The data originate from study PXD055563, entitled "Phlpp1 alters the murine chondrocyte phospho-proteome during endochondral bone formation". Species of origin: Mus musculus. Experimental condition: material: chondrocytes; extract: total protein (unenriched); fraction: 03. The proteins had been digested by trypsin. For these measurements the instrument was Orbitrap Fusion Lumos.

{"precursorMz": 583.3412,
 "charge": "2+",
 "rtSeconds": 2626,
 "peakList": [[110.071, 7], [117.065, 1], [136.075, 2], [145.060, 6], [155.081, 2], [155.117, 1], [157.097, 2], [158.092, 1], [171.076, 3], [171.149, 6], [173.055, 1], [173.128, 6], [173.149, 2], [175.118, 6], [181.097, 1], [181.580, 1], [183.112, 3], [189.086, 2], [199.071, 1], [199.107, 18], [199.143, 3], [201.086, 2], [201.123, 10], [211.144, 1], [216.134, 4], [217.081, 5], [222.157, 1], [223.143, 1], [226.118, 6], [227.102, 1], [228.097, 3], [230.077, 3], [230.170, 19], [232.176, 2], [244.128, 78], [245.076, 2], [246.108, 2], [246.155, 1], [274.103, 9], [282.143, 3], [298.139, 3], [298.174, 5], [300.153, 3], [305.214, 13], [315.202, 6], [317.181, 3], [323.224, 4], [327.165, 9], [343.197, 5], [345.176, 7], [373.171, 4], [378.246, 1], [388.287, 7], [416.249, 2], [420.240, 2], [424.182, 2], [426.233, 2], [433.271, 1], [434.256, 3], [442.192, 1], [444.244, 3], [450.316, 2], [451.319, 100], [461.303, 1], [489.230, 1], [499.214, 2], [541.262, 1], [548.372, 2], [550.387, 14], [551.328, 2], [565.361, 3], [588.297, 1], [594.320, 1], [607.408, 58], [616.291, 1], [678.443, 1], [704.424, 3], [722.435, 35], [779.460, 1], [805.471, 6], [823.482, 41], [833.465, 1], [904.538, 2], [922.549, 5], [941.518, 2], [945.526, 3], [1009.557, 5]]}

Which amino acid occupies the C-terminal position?
Lysine, written K.

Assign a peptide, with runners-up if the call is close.
SGVVTDGVK(tmtpro)
Confidence: confident

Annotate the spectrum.
117.065 is a_2, 145.060 is b_2, 157.097 is internal GV, 171.149 is internal VV-28, 173.055 is internal DG, 173.128 is internal VT-28, 183.112 is internal VT-18, 189.086 is internal TD-28, 199.071 is internal TD-18, 199.143 is internal VV, 201.123 is internal VT, 216.134 is a_3, 217.081 is internal TD, 226.118 is b_3-18, 244.128 is b_3, 274.103 is internal TDG, 305.214 is whole tag, 315.202 is a_4, 343.197 is b_4, 373.171 is internal VTDG, 416.249 is a_5, 426.233 is b_5-18, 444.244 is b_5, 451.319 is y_1, 541.262 is b_6-18, 550.387 is y_2, 588.297 is a_7, 607.408 is y_3, 616.291 is b_7, 704.424 is y_4-18, 722.435 is y_4, 805.471 is y_5-18, 823.482 is y_5, 904.538 is y_6-18, 922.549 is y_6

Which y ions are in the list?
y1, y2, y3, y4, y5 and y6.

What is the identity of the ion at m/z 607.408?
For m/z 607.408, the assignment is y_3: the last 3 residues (GVK), charge 1+.

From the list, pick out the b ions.
b2, b3, b4, b5 and b7.

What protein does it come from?
Electron transfer flavoprotein subunit beta (Etfb, Q9DCW4), residues 27 to 35; number of other genes with the same peptide: 1.